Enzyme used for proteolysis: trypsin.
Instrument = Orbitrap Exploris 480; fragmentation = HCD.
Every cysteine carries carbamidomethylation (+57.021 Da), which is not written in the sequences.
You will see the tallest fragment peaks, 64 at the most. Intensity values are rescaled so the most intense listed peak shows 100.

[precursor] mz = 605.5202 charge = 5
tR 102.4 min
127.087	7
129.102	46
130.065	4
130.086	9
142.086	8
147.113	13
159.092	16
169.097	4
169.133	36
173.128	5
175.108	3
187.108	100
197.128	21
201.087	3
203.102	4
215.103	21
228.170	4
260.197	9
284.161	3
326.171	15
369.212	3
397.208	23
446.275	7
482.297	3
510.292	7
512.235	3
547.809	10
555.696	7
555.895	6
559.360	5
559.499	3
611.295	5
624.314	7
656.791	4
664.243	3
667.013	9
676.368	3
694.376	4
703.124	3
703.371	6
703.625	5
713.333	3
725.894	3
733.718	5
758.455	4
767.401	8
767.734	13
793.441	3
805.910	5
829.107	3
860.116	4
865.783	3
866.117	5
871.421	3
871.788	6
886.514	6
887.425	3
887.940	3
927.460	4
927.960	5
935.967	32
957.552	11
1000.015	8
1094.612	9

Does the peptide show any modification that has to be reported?
No modification to report.

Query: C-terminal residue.
Lysine (K)

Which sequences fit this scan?
#1 DVPVEALTTVKPYCNEIHAQAQLWLK (almost certain)

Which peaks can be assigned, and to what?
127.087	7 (unassigned)
129.102	46 (y1-H2O)
130.065	4 (unassigned)
130.086	9 (y1-NH3)
142.086	8 (unassigned)
147.113	13 (y1)
159.092	16 (Imm-W)
169.097	4 (unassigned)
169.133	36 (int. VP-CO)
173.128	5 (unassigned)
175.108	3 (int. TT-CO)
187.108	100 (a2)
197.128	21 (int. VP)
201.087	3 (int. EA)
203.102	4 (int. TT)
215.103	21 (b2)
228.170	4 (int. VK)
260.197	9 (y2)
284.161	3 (a3)
326.171	15 (int. PVE)
369.212	3 (unassigned)
397.208	23 (int. PVEA)
446.275	7 (y3)
482.297	3 (unassigned)
510.292	7 (int. PVEAL)
512.235	3 (unassigned)
547.809	10 (y9++)
555.696	7 (unassigned)
555.895	6 (unassigned)
559.360	5 (y4)
559.499	3 (unassigned)
611.295	5 (unassigned)
624.314	7 (y15+++)
656.791	4 (unassigned)
664.243	3 (int. PYCNE)
667.013	9 (y16+++)
676.368	3 (unassigned)
694.376	4 (unassigned)
703.124	3 (unassigned)
703.371	6 (unassigned)
703.625	5 (unassigned)
713.333	3 (unassigned)
725.894	3 (y12++)
733.718	5 (y18+++)
758.455	4 (y6)
767.401	8 (y19+++)
767.734	13 (y19+++ 13C)
793.441	3 (unassigned)
805.910	5 (y13++)
829.107	3 (unassigned)
860.116	4 (unassigned)
865.783	3 (unassigned)
866.117	5 (unassigned)
871.421	3 (unassigned)
871.788	6 (y22+++)
886.514	6 (y7)
887.425	3 (unassigned)
887.940	3 (unassigned)
927.460	4 (y15-NH3++)
927.960	5 (y15-NH3++ 13C)
935.967	32 (y15++)
957.552	11 (y8)
1000.015	8 (y16++)
1094.612	9 (y9)

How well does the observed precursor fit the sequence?
The computed m/z is 605.5190; the error is therefore +2.0 ppm.